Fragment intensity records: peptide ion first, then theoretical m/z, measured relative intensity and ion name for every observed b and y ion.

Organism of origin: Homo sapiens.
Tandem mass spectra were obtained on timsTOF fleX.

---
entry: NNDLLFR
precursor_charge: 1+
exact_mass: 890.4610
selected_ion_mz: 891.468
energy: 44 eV
peaks:
  - [457.204, 100, "b4"]
  - [663.382, 96, "y5"]
  - [548.355, 74, "y4"]
  - [435.271, 49, "y3"]
  - [344.120, 39, "b3"]
  - [570.288, 27, "b5"]

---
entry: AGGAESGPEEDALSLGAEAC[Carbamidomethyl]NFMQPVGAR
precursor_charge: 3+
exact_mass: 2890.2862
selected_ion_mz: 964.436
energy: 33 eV
peaks:
  - [303.178, 100, "y3"]
  - [499.299, 92, "y5"]
  - [885.358, 57, "b10"]
  - [854.401, 56, "y16++"]
  - [758.398, 44, "y7"]
  - [1253.570, 41, "y24++"]
  - [905.466, 37, "y8"]
  - [1384.623, 36, "b15"]
  - [1271.539, 34, "b14"]
  - [1210.054, 33, "y23++"]
  - [386.167, 32, "b5"]
  - [1512.681, 32, "b17"]
  - [627.357, 27, "y6"]
  - [1181.544, 23, "y22++"]
  - [530.221, 23, "b7"]
  - [1179.540, 21, "y10"]
  - [1184.507, 19, "b13"]
  - [1250.577, 19, "y11"]
  - [1441.644, 18, "b16"]
  - [1641.724, 18, "b18"]
  - [1071.422, 16, "b12"]
  - [1000.385, 13, "b11"]
  - [910.943, 6, "y17++"]

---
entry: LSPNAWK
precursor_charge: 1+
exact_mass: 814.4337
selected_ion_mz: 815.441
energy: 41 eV
peaks:
  - [615.325, 100, "y5"]
  - [669.336, 58, "b6"]
  - [333.192, 47, "y2"]
  - [483.256, 39, "b5"]
  - [702.357, 35, "y6"]
  - [412.219, 32, "b4"]
  - [518.272, 24, "y4"]
  - [404.229, 7, "y3"]

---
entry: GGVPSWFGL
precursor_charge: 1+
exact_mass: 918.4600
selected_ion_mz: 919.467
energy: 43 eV
peaks:
  - [706.356, 100, "y6"]
  - [336.192, 47, "y3"]
  - [731.351, 34, "b7"]
  - [522.271, 33, "y4"]
  - [584.283, 29, "b6"]
  - [805.424, 26, "y7"]
  - [788.373, 16, "b8"]

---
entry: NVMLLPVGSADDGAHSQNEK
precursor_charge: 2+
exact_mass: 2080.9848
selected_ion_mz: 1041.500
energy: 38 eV
peaks:
  - [605.289, 100, "y5"]
  - [458.243, 88, "b4"]
  - [571.327, 57, "b5"]
  - [742.348, 57, "y6"]
  - [1511.672, 36, "y15"]

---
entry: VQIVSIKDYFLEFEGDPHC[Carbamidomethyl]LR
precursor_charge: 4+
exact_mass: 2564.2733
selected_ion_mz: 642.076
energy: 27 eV
peaks:
  - [856.451, 100, "b14++"]
  - [899.399, 79, "y14++"]
  - [686.819, 70, "y11++"]
  - [565.756, 68, "y9++"]
  - [1063.504, 68, "y17++"]
  - [341.676, 63, "y5++"]
  - [682.345, 62, "y5"]
  - [448.234, 60, "y3"]
  - [1193.656, 51, "b10"]
  - [983.436, 50, "y8"]
  - [440.287, 46, "b4"]
  - [1046.588, 38, "b9"]
  - [585.293, 32, "y4"]
  - [640.403, 19, "b6"]
  - [854.394, 12, "y7"]